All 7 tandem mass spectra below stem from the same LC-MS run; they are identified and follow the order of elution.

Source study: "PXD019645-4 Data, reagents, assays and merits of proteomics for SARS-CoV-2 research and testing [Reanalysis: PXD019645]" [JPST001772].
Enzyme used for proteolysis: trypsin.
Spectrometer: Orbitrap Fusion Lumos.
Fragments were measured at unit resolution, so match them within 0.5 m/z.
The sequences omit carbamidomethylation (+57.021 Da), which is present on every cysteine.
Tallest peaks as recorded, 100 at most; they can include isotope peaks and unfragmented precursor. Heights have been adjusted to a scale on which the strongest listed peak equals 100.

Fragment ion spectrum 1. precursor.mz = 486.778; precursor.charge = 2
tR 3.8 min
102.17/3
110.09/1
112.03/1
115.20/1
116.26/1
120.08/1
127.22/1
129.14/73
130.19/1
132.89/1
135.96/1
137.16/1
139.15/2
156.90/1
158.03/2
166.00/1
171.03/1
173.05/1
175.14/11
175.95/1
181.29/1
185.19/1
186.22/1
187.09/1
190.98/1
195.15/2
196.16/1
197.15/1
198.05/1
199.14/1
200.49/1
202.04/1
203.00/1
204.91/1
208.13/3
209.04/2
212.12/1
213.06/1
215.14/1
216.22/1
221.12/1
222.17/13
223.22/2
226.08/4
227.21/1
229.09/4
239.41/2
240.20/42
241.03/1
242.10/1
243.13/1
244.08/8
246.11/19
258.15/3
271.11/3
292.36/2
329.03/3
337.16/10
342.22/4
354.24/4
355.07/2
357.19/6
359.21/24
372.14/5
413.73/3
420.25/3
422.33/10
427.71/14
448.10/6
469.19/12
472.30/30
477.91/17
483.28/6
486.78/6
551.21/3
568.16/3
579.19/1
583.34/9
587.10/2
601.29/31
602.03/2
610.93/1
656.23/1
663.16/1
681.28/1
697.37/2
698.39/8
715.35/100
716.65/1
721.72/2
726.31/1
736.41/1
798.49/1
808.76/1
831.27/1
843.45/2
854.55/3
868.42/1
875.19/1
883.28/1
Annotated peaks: y1 175.14, y2-17 229.09, b2-18 240.20, y2 246.11, b2 258.15, y3-17 342.22, b3-18 354.24, y3 359.21, b3 372.14, y7^2 422.33, y4 472.30, precursor-18^2 477.91, b4-18 483.28, y5-18 583.34, y5 601.29, y6-17 698.39, y6 715.35, y7 843.45
Best candidate: EKNEIIAR (prob. 99%)
Share of listed intensity explained: 58% | Observed mass: 971.541 Da

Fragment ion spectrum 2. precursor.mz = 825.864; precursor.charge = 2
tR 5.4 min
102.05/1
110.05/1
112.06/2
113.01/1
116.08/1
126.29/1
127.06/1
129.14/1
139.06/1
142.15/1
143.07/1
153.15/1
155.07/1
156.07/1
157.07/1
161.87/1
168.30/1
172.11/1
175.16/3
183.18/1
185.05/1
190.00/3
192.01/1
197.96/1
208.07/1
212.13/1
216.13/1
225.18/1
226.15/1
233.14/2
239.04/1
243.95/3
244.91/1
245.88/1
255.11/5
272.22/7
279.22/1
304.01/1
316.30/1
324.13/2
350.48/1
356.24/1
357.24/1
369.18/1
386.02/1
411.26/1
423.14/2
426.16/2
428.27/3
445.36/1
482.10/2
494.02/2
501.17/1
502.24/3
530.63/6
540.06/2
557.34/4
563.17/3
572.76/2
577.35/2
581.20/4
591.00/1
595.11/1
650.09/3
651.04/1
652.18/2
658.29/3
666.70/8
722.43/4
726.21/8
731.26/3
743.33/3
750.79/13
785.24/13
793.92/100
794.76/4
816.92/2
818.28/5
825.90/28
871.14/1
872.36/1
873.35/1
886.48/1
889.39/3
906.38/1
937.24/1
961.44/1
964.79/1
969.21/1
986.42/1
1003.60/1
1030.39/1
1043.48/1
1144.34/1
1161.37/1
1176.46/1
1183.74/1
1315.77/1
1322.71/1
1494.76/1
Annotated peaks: y1 175.16, b1 190.00, y2-17 255.11, y2 272.22, y3 428.27, y8^2 502.24, y9^2 530.63, y4 557.34, a5 563.17, y10^2 581.20, y12^2 666.70, y13-18^2 722.43, y13^2 731.26, y6 743.33, y7-17 889.39
Best candidate: [+42.0106]-M[+15.9949]ENGTGPYGEERPR (prob. 99%)
Share of listed intensity explained: 20% | Observed mass: 1649.713 Da

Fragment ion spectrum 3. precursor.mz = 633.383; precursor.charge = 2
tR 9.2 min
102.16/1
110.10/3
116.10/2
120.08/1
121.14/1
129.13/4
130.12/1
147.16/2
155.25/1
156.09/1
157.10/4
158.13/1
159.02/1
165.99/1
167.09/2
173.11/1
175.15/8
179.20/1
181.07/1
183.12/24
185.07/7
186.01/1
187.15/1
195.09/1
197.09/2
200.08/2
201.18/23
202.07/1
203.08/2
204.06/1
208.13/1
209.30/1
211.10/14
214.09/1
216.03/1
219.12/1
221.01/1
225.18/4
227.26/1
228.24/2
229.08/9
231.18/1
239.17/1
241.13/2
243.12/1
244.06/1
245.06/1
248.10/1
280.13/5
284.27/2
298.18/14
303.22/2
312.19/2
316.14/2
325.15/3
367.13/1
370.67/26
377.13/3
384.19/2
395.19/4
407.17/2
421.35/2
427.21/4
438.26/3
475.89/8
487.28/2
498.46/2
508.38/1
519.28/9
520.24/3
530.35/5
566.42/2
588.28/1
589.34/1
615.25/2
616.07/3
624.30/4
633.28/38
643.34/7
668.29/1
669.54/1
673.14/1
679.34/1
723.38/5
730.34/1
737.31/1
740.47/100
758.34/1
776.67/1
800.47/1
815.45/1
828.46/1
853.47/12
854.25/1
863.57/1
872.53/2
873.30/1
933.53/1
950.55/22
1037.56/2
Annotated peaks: y1-18 157.10, y1 175.15, a2 201.18, b2-18 211.10, b2 229.08, b3-18 298.18, y2 303.22, b3 316.14, y6^2 370.67, b4-18 395.19, y7^2 427.21, y8^2 475.89, y9^2 519.28, y4 530.35, precursor-18^2 624.30, y5 643.34, y6-17 723.38, y6 740.47, y7 853.47, y8 950.55
Best candidate: EVSPLPLNLKR (prob. 99%)
Share of listed intensity explained: 61% | Observed mass: 1264.751 Da

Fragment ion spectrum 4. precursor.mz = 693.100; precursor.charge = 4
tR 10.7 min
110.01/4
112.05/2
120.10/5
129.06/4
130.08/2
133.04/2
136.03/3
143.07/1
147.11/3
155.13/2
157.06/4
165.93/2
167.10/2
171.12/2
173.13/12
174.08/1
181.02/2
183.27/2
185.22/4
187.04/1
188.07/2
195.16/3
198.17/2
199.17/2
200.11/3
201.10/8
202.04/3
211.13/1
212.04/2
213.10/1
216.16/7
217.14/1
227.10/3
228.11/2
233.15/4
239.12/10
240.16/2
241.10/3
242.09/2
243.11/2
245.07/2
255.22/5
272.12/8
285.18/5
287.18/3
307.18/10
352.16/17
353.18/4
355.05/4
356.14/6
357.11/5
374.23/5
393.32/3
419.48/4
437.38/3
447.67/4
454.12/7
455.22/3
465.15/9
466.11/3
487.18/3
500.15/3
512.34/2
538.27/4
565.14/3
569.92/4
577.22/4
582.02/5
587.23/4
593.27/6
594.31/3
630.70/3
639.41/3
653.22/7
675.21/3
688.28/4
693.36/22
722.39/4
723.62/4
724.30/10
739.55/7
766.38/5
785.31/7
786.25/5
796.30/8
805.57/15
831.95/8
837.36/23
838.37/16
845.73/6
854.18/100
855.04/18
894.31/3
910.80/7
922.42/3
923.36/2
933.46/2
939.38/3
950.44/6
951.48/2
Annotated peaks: imm. H 110.01, imm. Y 136.03, y1-18 157.06, b2 239.12, y2 272.12, b3 352.16, b3 13C 353.18, b4 465.15, b4 13C 466.11, y4 500.15, y5 587.23, b5 593.27, b5 13C 594.31, y6 688.28, b6 722.39, y12^2 724.30, y7 785.31, y13^2 805.57, b7 837.36, y14^2 854.18, b8 950.44, b8 13C 951.48
Best candidate: THLIQEDILPYCRPTFPTSNNPR (prob. 99%)
Share of listed intensity explained: 43% | Observed mass: 2768.371 Da

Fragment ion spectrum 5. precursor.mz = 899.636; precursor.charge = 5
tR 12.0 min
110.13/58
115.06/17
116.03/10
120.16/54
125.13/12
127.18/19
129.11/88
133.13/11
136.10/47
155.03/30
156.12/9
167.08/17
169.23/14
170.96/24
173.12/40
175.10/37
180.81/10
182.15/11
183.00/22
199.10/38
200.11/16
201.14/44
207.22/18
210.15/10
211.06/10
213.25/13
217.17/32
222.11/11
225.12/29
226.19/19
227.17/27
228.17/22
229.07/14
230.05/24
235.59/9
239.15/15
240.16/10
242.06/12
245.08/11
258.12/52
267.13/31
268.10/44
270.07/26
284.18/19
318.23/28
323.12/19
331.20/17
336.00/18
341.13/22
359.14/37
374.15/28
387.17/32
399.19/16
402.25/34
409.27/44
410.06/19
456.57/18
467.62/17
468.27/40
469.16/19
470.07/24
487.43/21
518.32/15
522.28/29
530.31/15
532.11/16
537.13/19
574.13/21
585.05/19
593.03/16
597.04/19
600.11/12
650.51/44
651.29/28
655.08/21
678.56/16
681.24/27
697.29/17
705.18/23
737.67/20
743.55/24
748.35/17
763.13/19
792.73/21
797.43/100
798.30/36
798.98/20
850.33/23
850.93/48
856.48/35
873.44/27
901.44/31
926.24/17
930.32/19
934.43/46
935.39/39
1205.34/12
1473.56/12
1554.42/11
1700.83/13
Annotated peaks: imm. H 110.13, imm. F 120.16, imm. Y 136.10, a2 173.12, y1 175.10, b2 201.14, b3-18 284.18, b4-18 or y6^2 399.19, y3 409.27, b5 or y8^2 518.32, y4 522.28, y5 650.51, b20^3 or y11^2 737.67, y6 797.43, y6 13C 798.30, y7 934.43
Best candidate: LSTDTVEHSLDNKDGPVCLQVKPCTPEFYQTHFQLAYR (prob. 90%)
Share of listed intensity explained: 26% | Observed mass: 4493.144 Da

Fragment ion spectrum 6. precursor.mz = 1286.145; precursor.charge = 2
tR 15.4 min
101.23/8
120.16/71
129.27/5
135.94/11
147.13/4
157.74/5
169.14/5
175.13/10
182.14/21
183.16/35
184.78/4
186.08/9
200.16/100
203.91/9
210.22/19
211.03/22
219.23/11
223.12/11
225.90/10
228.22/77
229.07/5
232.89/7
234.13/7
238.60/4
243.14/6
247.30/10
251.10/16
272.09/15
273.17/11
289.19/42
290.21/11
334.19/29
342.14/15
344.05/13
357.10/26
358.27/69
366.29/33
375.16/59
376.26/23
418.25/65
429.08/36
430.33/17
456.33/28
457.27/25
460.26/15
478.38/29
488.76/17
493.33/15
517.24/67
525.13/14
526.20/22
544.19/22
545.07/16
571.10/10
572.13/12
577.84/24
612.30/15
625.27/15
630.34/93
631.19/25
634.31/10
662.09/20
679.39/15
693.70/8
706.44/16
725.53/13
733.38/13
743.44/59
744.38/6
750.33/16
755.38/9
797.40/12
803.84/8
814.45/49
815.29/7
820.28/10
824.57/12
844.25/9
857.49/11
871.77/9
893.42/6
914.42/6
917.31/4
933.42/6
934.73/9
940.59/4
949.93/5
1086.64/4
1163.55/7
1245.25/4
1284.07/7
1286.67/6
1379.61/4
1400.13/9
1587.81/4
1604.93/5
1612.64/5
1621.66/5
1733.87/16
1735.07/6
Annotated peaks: imm. F 120.16, imm. Y 135.94, y1 175.13, a2 200.16, b2-18 210.22, b2-17 211.03, b2 228.22, y2-17 272.09, y2 289.19, b3-18 357.10, b3 375.16, y3 418.25, b4-18 456.33, y4 517.24, b5-17 544.19, y5-18 612.30, y5 630.34, y5 13C 631.19, b6-18 706.44, y6 743.44, y6 13C 744.38, y7-17 797.40, y7 814.45, y7 13C 815.29, b8-18 933.42, y20-18^2 1163.55, y15 1733.87
Best candidate: QVFVSYNLQNTDSNFALLVENR (prob. 90%)
Share of listed intensity explained: 51% | Observed mass: 2570.275 Da

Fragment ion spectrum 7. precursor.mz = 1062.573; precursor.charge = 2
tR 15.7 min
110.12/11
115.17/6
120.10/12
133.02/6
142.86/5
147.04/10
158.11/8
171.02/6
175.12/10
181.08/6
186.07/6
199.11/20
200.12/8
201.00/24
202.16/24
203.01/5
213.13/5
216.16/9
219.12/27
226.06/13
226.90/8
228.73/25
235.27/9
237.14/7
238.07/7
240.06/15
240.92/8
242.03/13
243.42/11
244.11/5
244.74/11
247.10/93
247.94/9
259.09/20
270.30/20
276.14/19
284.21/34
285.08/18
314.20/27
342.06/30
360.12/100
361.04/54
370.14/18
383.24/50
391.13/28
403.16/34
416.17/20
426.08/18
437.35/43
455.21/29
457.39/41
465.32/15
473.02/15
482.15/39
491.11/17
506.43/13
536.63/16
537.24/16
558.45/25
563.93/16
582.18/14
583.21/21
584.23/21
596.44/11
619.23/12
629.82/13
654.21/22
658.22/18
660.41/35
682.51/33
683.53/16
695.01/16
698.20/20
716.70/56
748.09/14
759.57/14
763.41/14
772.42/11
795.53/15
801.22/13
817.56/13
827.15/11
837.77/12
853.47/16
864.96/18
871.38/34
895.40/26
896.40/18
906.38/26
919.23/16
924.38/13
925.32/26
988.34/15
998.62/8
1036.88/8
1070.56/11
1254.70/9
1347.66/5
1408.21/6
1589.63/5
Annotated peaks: imm. H 110.12, y1 147.04, a2 219.12, b2 247.10, y2 284.21, b3-18 342.06, b3 360.12, y3 383.24, b4-18 455.21, y4-17 465.32, y4 482.15, y5 583.21, y6 682.51, y6 13C 683.53, y7 795.53, b8-18 853.47, b8 871.38
Best candidate: MDILLNGNTVEELVTVVHK (prob. 99%)
Share of listed intensity explained: 30% | Observed mass: 2123.131 Da